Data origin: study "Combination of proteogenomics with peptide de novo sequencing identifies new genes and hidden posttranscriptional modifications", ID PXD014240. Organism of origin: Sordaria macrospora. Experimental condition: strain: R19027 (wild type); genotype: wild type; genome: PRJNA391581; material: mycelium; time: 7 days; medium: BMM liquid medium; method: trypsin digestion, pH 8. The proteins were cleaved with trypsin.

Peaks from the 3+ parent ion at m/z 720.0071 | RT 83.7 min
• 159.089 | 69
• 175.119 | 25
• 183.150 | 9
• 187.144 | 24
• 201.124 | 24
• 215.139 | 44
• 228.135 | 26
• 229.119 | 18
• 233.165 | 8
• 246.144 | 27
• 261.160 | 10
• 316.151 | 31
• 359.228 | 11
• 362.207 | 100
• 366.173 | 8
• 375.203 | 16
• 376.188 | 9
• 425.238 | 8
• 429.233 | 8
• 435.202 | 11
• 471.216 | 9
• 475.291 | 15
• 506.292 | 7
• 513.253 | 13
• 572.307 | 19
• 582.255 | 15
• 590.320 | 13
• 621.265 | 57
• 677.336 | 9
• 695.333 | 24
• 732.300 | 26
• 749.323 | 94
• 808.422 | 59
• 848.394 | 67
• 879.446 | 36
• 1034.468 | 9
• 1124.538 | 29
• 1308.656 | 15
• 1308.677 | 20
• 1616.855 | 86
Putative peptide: DIHDTILAMNWVQGEMER (confidence 99%)
Mods: none
Calculated monoisotopic mass: 2156.9983 Da
Mass error: +0.5 ppm
Cleavages seen: 12 of 17
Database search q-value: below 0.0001
From protein: Uncharacterized protein (SMACR_03336, A0A8S8ZG01)
Location: 575-592
Organism: Sordaria macrospora
Precursor neutral mass: 2156.999 Da
Residues the ladder does not order: D1-I2, D4-T5, M9-N10, G14-E15, M16-E17
Marked peaks:
749.323,y6
848.394,y7
808.422,b7
621.265,y5
215.139,int TI
879.446,b8
1124.538,b10
228.135,int VQ
732.300,y6-NH3
175.119,y1
187.144,int TI-CO
201.124,a2
695.333,b6
229.119,b2
582.255,b5
435.202,y3
1034.468,y8
366.173,b3